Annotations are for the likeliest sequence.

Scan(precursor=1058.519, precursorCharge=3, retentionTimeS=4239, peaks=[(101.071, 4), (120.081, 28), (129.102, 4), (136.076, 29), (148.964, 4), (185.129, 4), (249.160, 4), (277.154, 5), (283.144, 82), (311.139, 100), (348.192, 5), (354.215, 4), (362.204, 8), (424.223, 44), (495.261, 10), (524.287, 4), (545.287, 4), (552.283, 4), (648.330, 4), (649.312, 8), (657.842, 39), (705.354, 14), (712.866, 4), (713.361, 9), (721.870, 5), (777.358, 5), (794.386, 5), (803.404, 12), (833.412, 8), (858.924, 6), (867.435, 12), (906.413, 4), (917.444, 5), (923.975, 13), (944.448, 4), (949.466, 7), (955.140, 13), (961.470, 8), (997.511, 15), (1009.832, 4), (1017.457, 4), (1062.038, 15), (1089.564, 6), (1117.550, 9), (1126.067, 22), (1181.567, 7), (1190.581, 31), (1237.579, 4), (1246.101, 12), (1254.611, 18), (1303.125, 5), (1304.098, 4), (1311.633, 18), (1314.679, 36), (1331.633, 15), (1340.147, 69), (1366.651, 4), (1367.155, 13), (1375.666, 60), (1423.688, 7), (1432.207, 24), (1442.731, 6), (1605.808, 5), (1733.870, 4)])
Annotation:
* 362.20 = y3+ +SQK
* 648.33 = y6+ +GTQ
* 705.35 = y7+ +G
* 833.41 = y8+ +Q
* 961.47 = y9+ +Q
* 1089.56 = y10+ +K
* 545.29 = y10++
* 1314.68 = y12+ +PQ
* 657.84 = y12++
* 1442.73 = y13+ +Q
* 721.87 = y13++
* 1605.81 = y14+ +Y
* 803.40 = y14++
* 1733.87 = y15+ +Q
* 867.44 = y15++
* 923.98 = y16++ +L
* 997.51 = y17++ +F
* 1062.04 = y18++ +E
* 1126.07 = y19++ +Q
* 1190.58 = y20++ +E
* 1254.61 = y21++ +Q
* 1311.63 = y22++ +N
* 1340.15 = y23++ +G
* 1375.67 = y24++ +A
* 917.44 = y24+++
* 1432.21 = y25++ +L
* 955.14 = y25+++
* 311.14 = b2+ +FY
* 424.22 = b3+ +L
* 495.26 = b4+ +A
* 552.28 = b5+ +G
* 794.39 = b7+ +NQ
* 129.10 = y1-H2O+
* 944.45 = y9-NH3+
* 712.87 = y13-H2O++
* 713.36 = y13-NH3++
* 858.92 = y15-NH3++
* 1117.55 = y19-NH3++
* 1181.57 = y20-H2O++
* 1246.10 = y21-NH3++
* 1303.13 = y22-NH3++
* 1331.63 = y23-NH3++
* 1366.65 = y24-H2O++
* 1367.16 = y24-NH3++
* 1423.69 = y25-NH3++
* 777.36 = b7-NH3+
* 283.14 = a2+
* 524.29 = a5+
* 185.13 = int LA
* 249.16 = int YL-CO
* 277.15 = int YL
* 348.19 = int YLA
* 354.22 = int PQK
* 101.07 = immonium Q
* 120.08 = immonium F
* 136.08 = immonium Y
Putative peptide: FYLAGNQEQEFLQYQPQKQQGGTQSQK [99%]
Modified residues: none; Elemental formula: C140H209N39O46; Explained intensity: 96%; Observed mass: 3172.535 Da

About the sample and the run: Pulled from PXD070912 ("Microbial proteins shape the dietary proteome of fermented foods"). Metaproteomic survey of 17 fermented foods, each analysed in triplicate, to measure how much microbial protein contributes to the food proteome. This subset holds three tempeh runs. Sample conditions: material: tempeh; extract: SDS lysate, S-Trap tryptic peptides. Protein cleavage by trypsin. Acquired on Orbitrap Exploris 480 with HCD.